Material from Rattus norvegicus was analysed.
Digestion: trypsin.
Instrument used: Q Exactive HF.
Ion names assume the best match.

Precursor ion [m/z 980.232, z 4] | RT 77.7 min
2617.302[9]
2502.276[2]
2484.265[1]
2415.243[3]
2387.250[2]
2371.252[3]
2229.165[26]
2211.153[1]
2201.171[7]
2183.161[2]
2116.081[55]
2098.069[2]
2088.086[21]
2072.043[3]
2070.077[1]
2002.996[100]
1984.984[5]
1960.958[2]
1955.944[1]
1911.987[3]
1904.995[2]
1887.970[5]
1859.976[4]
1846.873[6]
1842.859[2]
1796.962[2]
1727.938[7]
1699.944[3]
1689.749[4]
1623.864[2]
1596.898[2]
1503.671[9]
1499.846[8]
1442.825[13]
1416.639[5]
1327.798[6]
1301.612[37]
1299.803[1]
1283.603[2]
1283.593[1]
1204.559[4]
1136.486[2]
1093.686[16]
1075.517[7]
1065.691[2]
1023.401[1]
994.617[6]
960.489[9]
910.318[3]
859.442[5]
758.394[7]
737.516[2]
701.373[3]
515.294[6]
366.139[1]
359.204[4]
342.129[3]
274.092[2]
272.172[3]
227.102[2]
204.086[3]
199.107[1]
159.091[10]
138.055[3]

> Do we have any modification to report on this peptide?
Yes (a TMTpro tag on the N-terminus, a TMTpro tag on K1 and carbamidomethylation on C11).

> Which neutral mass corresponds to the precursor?
Computed: 3916.899 Da. Method: (m/z − 1.00728) × 4.

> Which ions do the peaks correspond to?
[(272.172, "y2 +PR"), (359.204, "y3 +S"), (515.294, "y5 +GV"), (701.373, "y6 +W"), (758.394, "y7 +G"), (859.442, "y8 +T"), (960.489, "y9 +T"), (1075.517, "y10 +D"), (1204.559, "y11 +E"), (1301.612, "y12 +P"), (1416.639, "y13 +D"), (1503.671, "y14 +S"), (1689.749, "y15 +W"), (737.516, "b1 +[TMTpro]-K[TMTpro]"), (994.617, "b3 +QE"), (1093.686, "b4 +V"), (1327.798, "b6 +PH"), (1442.825, "b7 +D"), (1499.846, "b8 +G"), (1596.898, "b9 +P"), (1727.938, "b10 +M"), (1887.970, "b11 +C[Carbamidomethyl]"), (2002.996, "b12 +D"), (2116.081, "b13 +L"), (2229.165, "b14 +L"), (2415.243, "b15 +W"), (2502.276, "b16 +S"), (2617.302, "b17 +D"), (1283.603, "y12-H2O"), (1984.984, "b12-H2O"), (2098.069, "b13-H2O"), (2211.153, "b14-H2O"), (2484.265, "b16-H2O"), (1065.691, "a4"), (1299.803, "a6"), (1699.944, "a10"), (1859.976, "a11"), (2088.086, "a13"), (2201.171, "a14"), (2387.250, "a15"), (199.107, "int PE-CO"), (227.102, "int PE"), (342.129, "int DPE"), (159.091, "imm W")]

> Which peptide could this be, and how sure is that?
* [TMTpro]-K[TMTpro]QEVPHDGPMC[Carbamidomethyl]DLLWSDPEDTTGWGVSPR - 0.99

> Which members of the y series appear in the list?
y2, y3, y5, y6, y7, y8, y9, y10, y11, y12, y13, y14 and y15.

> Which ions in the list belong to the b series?
b1, b3, b4, b6, b7, b8, b9, b10, b11, b12, b13, b14, b15, b16 and b17.